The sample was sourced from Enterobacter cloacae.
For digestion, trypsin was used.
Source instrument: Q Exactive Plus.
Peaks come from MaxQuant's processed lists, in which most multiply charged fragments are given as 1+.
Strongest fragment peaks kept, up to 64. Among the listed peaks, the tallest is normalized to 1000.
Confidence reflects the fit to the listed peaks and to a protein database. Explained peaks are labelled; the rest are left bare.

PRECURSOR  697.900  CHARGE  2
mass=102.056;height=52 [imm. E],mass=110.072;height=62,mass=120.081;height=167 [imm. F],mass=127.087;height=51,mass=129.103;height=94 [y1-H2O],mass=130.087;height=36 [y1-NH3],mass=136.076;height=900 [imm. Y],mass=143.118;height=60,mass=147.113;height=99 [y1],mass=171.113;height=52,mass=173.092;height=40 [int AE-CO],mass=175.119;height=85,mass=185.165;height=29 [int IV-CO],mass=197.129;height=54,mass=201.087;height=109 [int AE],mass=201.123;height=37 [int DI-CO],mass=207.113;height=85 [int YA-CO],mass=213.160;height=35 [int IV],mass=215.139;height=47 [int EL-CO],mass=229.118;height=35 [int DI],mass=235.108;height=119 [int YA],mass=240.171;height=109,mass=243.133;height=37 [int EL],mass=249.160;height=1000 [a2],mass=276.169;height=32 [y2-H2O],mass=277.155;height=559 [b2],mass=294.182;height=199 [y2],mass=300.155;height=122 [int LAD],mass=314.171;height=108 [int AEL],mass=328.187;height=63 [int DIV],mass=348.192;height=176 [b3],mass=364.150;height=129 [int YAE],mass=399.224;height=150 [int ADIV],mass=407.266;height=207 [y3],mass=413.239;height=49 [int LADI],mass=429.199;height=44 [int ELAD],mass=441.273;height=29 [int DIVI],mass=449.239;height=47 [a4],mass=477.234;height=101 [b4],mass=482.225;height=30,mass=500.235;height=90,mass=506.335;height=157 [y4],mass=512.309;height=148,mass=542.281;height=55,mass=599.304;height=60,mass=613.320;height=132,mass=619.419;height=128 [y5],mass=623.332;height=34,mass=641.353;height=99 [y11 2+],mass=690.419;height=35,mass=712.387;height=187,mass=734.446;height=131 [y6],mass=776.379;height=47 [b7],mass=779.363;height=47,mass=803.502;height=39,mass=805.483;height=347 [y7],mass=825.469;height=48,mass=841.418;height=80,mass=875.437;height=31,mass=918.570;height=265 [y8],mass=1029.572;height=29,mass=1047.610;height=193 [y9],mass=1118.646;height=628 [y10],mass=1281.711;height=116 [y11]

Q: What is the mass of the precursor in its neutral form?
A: Evaluating 2 × (m/z − 1.00728) gives 1393.785 Da.

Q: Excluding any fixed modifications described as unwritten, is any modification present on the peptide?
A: Nope.

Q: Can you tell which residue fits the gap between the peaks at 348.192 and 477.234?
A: It works out to 129.042, which fits glutamate (E) (residue mass 129.043).

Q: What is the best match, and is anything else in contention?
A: IYAELADIVIFK
Confidence: 99%
Other contenders: -